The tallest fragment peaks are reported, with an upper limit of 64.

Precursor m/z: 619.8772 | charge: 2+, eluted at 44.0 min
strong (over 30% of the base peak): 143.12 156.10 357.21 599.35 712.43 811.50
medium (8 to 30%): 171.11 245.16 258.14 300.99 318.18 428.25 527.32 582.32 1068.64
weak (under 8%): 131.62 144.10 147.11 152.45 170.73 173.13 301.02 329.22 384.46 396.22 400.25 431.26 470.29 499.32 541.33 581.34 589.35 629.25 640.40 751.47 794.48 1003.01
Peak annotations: y1 = 147.11 | y3 = 318.18 | y4 = 431.26 | y6 = 599.35 | y7 = 712.43 | y8 = 811.50 | y10 = 1068.64 | b2 = 171.11 | b4 = 428.25 | b5 = 527.32 | b6 = 640.40 | y6-NH3 = 582.32 | y8-NH3 = 794.48 | a2 = 143.12 | a4 = 400.25 | a5 = 499.32 | GK[+72.0211] internal = 258.14 | VGK[+72.0211] internal = 357.21 | PALN internal = 396.22 | GK[+72.0211]VI internal = 470.29
What it could be:
1. AVGK[+72.0211]VIPALNGK	90%
Calculated monoisotopic mass: 1237.7394 Da | Backbone bonds with an ion: 7 of 11 | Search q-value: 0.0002 | Precursor neutral mass: 1237.740 Da

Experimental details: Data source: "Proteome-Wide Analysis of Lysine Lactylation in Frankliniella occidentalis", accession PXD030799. The sample derives from Frankliniella sp. BIOUG14947-G11. Recorded for this sample: material: whole insect; extract: anti-lactyllysine immunoaffinity enrichment. The peptides result from digestion with trypsin. MS instrument: Q Exactive HF | fragmentation: HCD.